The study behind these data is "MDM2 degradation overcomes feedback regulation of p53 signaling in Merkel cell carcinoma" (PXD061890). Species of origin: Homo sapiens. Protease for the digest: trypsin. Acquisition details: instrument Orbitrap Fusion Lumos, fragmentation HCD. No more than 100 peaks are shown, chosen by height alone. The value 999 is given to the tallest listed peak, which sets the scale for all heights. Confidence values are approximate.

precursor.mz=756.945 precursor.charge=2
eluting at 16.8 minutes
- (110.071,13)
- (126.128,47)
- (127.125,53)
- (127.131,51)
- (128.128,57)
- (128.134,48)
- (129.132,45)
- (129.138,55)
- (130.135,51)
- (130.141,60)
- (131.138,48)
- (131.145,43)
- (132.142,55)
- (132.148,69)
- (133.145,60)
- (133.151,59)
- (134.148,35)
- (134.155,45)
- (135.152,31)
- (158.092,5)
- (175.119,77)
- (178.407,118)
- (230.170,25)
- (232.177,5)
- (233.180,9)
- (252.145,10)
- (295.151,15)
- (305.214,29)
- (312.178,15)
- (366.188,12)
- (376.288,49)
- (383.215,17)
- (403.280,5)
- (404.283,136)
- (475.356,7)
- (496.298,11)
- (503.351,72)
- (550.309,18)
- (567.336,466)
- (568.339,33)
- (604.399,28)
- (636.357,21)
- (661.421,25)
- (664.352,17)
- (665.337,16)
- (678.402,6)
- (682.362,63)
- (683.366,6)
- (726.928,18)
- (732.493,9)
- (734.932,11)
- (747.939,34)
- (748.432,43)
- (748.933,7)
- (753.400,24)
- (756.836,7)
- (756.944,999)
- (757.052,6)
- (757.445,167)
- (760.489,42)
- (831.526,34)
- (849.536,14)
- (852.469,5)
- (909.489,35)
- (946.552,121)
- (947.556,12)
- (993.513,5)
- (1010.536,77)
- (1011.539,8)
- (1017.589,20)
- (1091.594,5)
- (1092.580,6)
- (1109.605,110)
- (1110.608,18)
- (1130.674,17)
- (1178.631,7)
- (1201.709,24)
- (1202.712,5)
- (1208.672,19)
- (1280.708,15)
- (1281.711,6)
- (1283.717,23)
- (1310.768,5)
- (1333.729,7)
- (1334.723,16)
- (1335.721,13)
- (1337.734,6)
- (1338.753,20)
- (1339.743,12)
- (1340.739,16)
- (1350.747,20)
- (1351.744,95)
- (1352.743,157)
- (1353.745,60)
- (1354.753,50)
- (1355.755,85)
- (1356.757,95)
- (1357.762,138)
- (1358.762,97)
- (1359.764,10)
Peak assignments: 175.119 y1 | 312.178 y2 | 383.215 y3 | 496.298 y4 | 567.336 y5 | 682.362 y6 | 753.400 y7 | 852.469 y8 | 909.489 y9 | 1010.536 y10 | 1109.605 y11 | 404.283 b1 | 503.351 b2 | 604.399 b3 | 661.421 b4 | 760.489 b5 | 831.526 b6 | 946.552 b7 | 1017.589 b8 | 1130.674 b9 | 1201.709 b10 | 158.092 y1-NH3 | 295.151 y2-NH3 | 366.188 y3-NH3 | 550.309 y5-NH3 | 665.337 y6-NH3 | 993.513 y10-NH3 | 1091.594 y11-H2O | 1092.580 y11-NH3 | 376.288 a1 | 475.356 a2 | 732.493 a5 | 747.939 p-H2O^2 | 748.432 p-NH3^2 | 756.944 p^2 | 110.071 H immonium | 305.214 intact tag | 126.128 reporter ion | 127.125 reporter ion | 127.131 reporter ion | 128.128 reporter ion | 128.134 reporter ion | 129.132 reporter ion | 129.138 reporter ion | 130.135 reporter ion | 130.141 reporter ion | 131.138 reporter ion | 131.145 reporter ion | 132.142 reporter ion | 132.148 reporter ion | 133.145 reporter ion | 133.151 reporter ion | 134.148 reporter ion | 134.155 reporter ion | 135.152 reporter ion | 568.339 y5 iso1 | 683.366 y6 iso1 | 748.933 p-NH3^2 iso1 | 757.445 p^2 iso1 | 947.556 b7 iso1 | 1011.539 y10 iso1 | 1110.608 y11 iso1 | 1202.712 b10 iso1
Match: (tmtpro)-VVTGVAN(deam)ALAHR
Conf.: 99%
Theoretical neutral mass: 1511.8745 Da | Share of listed intensity explained: 76% | Bonds covered: 11 of 11 | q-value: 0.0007 | Observed mass: 1511.875 Da